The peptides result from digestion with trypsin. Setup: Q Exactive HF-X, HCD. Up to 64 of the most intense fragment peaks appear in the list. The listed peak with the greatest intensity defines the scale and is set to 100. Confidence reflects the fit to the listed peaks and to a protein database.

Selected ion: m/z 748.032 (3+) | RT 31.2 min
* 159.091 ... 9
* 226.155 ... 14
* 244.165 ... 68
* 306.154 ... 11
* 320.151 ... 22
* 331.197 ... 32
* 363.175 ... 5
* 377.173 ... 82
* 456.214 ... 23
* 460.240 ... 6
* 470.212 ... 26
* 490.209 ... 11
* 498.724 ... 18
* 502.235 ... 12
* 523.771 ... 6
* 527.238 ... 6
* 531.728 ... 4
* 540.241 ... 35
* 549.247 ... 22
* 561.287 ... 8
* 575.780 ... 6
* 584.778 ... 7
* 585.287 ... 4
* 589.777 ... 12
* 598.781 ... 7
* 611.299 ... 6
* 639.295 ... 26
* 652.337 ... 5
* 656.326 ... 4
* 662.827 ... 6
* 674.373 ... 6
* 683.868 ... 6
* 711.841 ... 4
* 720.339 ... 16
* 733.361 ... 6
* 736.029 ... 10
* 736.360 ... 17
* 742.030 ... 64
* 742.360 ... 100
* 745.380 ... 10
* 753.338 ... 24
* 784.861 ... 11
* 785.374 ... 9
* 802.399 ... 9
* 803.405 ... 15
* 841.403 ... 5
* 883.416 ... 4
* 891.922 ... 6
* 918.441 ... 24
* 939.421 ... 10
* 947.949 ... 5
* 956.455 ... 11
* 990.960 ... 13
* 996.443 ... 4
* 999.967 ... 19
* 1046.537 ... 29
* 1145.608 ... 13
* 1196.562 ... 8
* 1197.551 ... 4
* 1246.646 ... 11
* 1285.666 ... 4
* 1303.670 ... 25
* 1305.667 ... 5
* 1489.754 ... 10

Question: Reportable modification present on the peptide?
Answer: None.

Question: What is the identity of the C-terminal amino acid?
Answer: It is lysine (K).

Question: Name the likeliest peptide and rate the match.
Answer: RGGSGSHNWGTVKDELTESPK
Confidence in the match: very strong, 99%
Not ruled out: none

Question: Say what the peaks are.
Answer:
159.091  Imm-W
226.155  y2-H2O
244.165  y2
320.151  b7++
331.197  y3
377.173  b8++
460.240  y4
470.212  b9++
490.209  b10-NH3++
498.724  b10++
502.235  b6
523.771  y9++
540.241  b11-H2O++
549.247  b11++
561.287  y5
589.777  b12-H2O++
598.781  b12++
611.299  a7
639.295  b7
652.337  y12++
662.827  b13++
674.373  y6
720.339  b14++
742.030  parent-H2O+++
742.360  parent-NH3+++
745.380  y13++
753.338  b8
784.861  b15++
802.399  y14++
803.405  y7
841.403  b16++
883.416  b17-NH3++
891.922  b17++
918.441  y8
939.421  b9
956.455  b18++
990.960  b19-H2O++
996.443  b10
999.967  b19++
1046.537  y9
1145.608  y10
1196.562  b12
1246.646  y11
1285.666  y12-H2O
1303.670  y12
1489.754  y13

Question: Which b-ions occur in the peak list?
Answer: b6, b7, b8, b9, b10, b11, b12, b13, b14, b15, b16, b17, b18 and b19.

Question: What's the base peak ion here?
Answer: Ion parent-NH3+++ is the peak at m/z 742.360: the whole peptide after loss of ammonia.